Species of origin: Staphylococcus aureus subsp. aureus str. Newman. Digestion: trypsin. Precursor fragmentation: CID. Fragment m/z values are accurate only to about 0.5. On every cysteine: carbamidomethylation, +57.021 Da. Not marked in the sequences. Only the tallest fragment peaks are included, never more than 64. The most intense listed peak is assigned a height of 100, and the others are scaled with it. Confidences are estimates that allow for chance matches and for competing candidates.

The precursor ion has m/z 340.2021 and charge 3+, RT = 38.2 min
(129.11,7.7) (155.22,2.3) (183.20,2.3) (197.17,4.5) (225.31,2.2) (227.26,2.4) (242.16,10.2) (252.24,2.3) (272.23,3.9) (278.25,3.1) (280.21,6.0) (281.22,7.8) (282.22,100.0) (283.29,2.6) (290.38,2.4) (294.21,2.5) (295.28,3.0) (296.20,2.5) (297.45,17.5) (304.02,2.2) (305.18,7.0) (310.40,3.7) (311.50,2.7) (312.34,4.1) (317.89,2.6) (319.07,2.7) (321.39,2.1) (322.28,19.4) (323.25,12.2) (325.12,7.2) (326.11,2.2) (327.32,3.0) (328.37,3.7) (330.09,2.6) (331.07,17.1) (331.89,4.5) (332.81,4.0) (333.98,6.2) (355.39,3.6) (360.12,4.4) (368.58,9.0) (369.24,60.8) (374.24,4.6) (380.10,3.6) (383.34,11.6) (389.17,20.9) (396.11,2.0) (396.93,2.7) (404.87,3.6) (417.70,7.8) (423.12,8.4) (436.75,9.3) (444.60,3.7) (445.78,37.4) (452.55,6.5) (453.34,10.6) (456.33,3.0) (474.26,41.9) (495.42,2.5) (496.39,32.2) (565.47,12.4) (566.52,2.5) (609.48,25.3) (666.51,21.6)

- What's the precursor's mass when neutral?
  1017.584 Da = 3 × (m/z − 1.00728).

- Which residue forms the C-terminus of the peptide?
  That is arginine (R).

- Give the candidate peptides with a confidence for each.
  AGLLTR(+10.01)DPR(+10.01)
Confidence: firm

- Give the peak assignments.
  y2 = 282.22; b7²⁺ = 369.24; y8²⁺ = 474.26; y7²⁺ = 445.78; y6²⁺ = 389.17; b3 = 242.16; b2 = 129.11; b4 = 355.39; b5 = 456.33

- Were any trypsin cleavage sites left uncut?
  Missed cleavages: none.